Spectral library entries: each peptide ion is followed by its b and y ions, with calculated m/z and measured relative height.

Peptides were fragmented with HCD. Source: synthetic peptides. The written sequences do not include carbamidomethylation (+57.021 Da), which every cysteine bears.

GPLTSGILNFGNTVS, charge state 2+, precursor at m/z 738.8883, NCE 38
1) m/z:106.050 relInt:62 annotation:y1
2) m/z:155.081 relInt:999 annotation:b2
3) m/z:205.118 relInt:280 annotation:y2
4) m/z:268.166 relInt:382 annotation:b3
5) m/z:369.213 relInt:340 annotation:b4
6) m/z:456.245 relInt:104 annotation:b5
7) m/z:513.267 relInt:104 annotation:b6
8) m/z:626.351 relInt:217 annotation:b7
9) m/z:851.426 relInt:30 annotation:y8
10) m/z:853.478 relInt:105 annotation:b9
11) m/z:1000.546 relInt:68 annotation:b10
12) m/z:1057.568 relInt:35 annotation:b11

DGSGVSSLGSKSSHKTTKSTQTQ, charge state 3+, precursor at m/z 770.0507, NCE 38
1) m/z:147.076 relInt:807 annotation:y1
2) m/z:173.056 relInt:766 annotation:b2
3) m/z:248.124 relInt:583 annotation:y2
4) m/z:260.088 relInt:406 annotation:b3
5) m/z:317.109 relInt:999 annotation:b4
6) m/z:416.178 relInt:222 annotation:b5
7) m/z:692.357 relInt:186 annotation:y6
8) m/z:758.374 relInt:222 annotation:b16++
9) m/z:793.405 relInt:165 annotation:y7
10) m/z:803.413 relInt:285 annotation:y15++
11) m/z:859.955 relInt:159 annotation:y16++
12) m/z:894.453 relInt:317 annotation:y8
13) m/z:946.987 relInt:428 annotation:y18++
14) m/z:1022.548 relInt:158 annotation:y9

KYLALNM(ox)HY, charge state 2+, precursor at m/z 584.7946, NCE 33
1) m/z:182.081 relInt:127 annotation:y1
2) m/z:292.166 relInt:304 annotation:b2
3) m/z:319.140 relInt:999 annotation:y2
4) m/z:352.211 relInt:11 annotation:b6++
5) m/z:405.250 relInt:229 annotation:b3
6) m/z:425.728 relInt:20 annotation:b7++
7) m/z:466.175 relInt:248 annotation:y3
8) m/z:476.287 relInt:149 annotation:b4
9) m/z:494.258 relInt:63 annotation:b8++
10) m/z:580.218 relInt:355 annotation:y4
11) m/z:589.371 relInt:110 annotation:b5
12) m/z:693.302 relInt:361 annotation:y5
13) m/z:703.414 relInt:97 annotation:b6
14) m/z:764.340 relInt:657 annotation:y6
15) m/z:850.449 relInt:147 annotation:b7
16) m/z:877.424 relInt:710 annotation:y7
17) m/z:987.508 relInt:40 annotation:b8
18) m/z:1040.487 relInt:397 annotation:y8

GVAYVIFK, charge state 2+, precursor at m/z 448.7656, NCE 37
1) m/z:147.113 relInt:357 annotation:y1
2) m/z:157.097 relInt:642 annotation:b2
3) m/z:228.134 relInt:98 annotation:b3
4) m/z:253.670 relInt:1 annotation:y4++
5) m/z:294.181 relInt:999 annotation:y2
6) m/z:391.198 relInt:11 annotation:b4
7) m/z:407.265 relInt:331 annotation:y3
8) m/z:490.266 relInt:1 annotation:b5
9) m/z:506.334 relInt:157 annotation:y4
10) m/z:669.397 relInt:71 annotation:y5
11) m/z:740.434 relInt:118 annotation:y6

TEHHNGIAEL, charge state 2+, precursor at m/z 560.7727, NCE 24
1) m/z:132.102 relInt:94 annotation:y1
2) m/z:261.145 relInt:65 annotation:y2
3) m/z:332.182 relInt:101 annotation:y3
4) m/z:338.644 relInt:25 annotation:b6++
5) m/z:395.186 relInt:121 annotation:b7++
6) m/z:430.704 relInt:312 annotation:b8++
7) m/z:445.728 relInt:67 annotation:y8++
8) m/z:495.225 relInt:999 annotation:b9++
9) m/z:676.280 relInt:45 annotation:b6
10) m/z:789.364 relInt:224 annotation:b7
11) m/z:860.401 relInt:276 annotation:b8
12) m/z:890.448 relInt:71 annotation:y8
13) m/z:989.444 relInt:171 annotation:b9

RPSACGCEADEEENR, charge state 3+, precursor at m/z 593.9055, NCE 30
1) m/z:175.119 relInt:64 annotation:y1
2) m/z:254.161 relInt:106 annotation:b2
3) m/z:286.634 relInt:72 annotation:b5++
4) m/z:289.162 relInt:169 annotation:y2
5) m/z:315.145 relInt:124 annotation:b6++
6) m/z:341.193 relInt:38 annotation:b3
7) m/z:395.160 relInt:193 annotation:b7++
8) m/z:396.162 relInt:42 annotation:y6++
9) m/z:412.230 relInt:171 annotation:b4
10) m/z:418.204 relInt:263 annotation:y3
11) m/z:431.680 relInt:35 annotation:y7++
12) m/z:459.681 relInt:374 annotation:b8++
13) m/z:495.200 relInt:173 annotation:b9++
14) m/z:547.247 relInt:456 annotation:y4
15) m/z:552.714 relInt:112 annotation:b10++
16) m/z:572.261 relInt:356 annotation:b5
17) m/z:576.217 relInt:14 annotation:y9++
18) m/z:617.235 relInt:39 annotation:b11++
19) m/z:629.282 relInt:538 annotation:b6
20) m/z:676.290 relInt:495 annotation:y5
21) m/z:789.313 relInt:380 annotation:b7
22) m/z:791.317 relInt:999 annotation:y6
23) m/z:862.354 relInt:659 annotation:y7
24) m/z:918.356 relInt:463 annotation:b8
25) m/z:989.393 relInt:130 annotation:b9
26) m/z:991.396 relInt:272 annotation:y8
27) m/z:1104.420 relInt:89 annotation:b10
28) m/z:1208.448 relInt:20 annotation:y10

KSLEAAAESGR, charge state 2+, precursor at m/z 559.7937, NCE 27
1) m/z:175.119 relInt:36 annotation:y1
2) m/z:216.134 relInt:171 annotation:b2
3) m/z:232.140 relInt:19 annotation:y2
4) m/z:319.172 relInt:222 annotation:y3
5) m/z:329.218 relInt:91 annotation:b3
6) m/z:331.167 relInt:7 annotation:y7++
7) m/z:448.215 relInt:113 annotation:y4
8) m/z:452.230 relInt:23 annotation:y9++
9) m/z:458.261 relInt:150 annotation:b4
10) m/z:495.746 relInt:9 annotation:y10++
11) m/z:519.252 relInt:302 annotation:y5
12) m/z:529.298 relInt:130 annotation:b5
13) m/z:590.289 relInt:467 annotation:y6
14) m/z:600.335 relInt:110 annotation:b6
15) m/z:661.326 relInt:683 annotation:y7
16) m/z:671.372 relInt:49 annotation:b7
17) m/z:790.369 relInt:442 annotation:y8
18) m/z:800.415 relInt:95 annotation:b8
19) m/z:887.447 relInt:13 annotation:b9
20) m/z:903.453 relInt:470 annotation:y9
21) m/z:944.468 relInt:12 annotation:b10
22) m/z:990.485 relInt:999 annotation:y10